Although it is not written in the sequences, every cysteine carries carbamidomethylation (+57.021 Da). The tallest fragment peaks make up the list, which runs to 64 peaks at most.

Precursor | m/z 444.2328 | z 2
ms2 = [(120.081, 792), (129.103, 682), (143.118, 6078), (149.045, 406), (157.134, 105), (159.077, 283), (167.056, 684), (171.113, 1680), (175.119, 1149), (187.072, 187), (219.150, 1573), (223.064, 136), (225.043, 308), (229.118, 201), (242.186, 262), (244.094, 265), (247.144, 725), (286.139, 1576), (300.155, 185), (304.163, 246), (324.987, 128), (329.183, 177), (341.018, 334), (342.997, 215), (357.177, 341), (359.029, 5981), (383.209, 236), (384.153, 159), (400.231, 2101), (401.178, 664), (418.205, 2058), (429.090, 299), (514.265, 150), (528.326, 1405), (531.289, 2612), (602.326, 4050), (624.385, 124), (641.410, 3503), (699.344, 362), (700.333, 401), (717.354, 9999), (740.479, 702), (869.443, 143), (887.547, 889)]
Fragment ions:
| m/z | ion |
|---|---|
| 143.118 | a2+ |
| 159.077 | DA-CO internal |
| 171.113 | b2+ |
| 175.119 | y1+ |
| 187.072 | DA internal |
| 229.118 | LD internal |
| 244.094 | NE internal |
| 286.139 | b3+ |
| 300.155 | LDA internal |
| 304.163 | y2+ |
| 329.183 | a4+ |
| 357.177 | b4+ |
| 401.178 | y3-NH3+ |
| 418.205 | y3+ |
| 514.265 | y4-NH3+ |
| 531.289 | y4+ |
| 602.326 | y5+ |
| 699.344 | y6-H2O+ |
| 700.333 | y6-NH3+ |
| 717.354 | y6+ |
Peptide call: GLDAINER (0.99)
Modifications: none | Molecular formula: C36H62N12O14 | Calculated mass: 886.4508 Da | Precursor error: +0.2 ppm | Bond coverage: 6 of 7 | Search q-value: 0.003 | Residues whose order the peaks leave open: G1-L2

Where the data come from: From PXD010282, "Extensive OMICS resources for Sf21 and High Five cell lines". Species in the dataset: Spodoptera frugiperda and Trichoplusia ni. Sample details: strain: High Five; material: cells; extract: tryptic peptides, high pH reversed-phase prefractionated; method: MaxQuant Andromeda peak list, HCD FTMS. Proteolysis was carried out with trypsin. Fragment m/z values are singly charged equivalents where a charge could be assigned, and as recorded otherwise.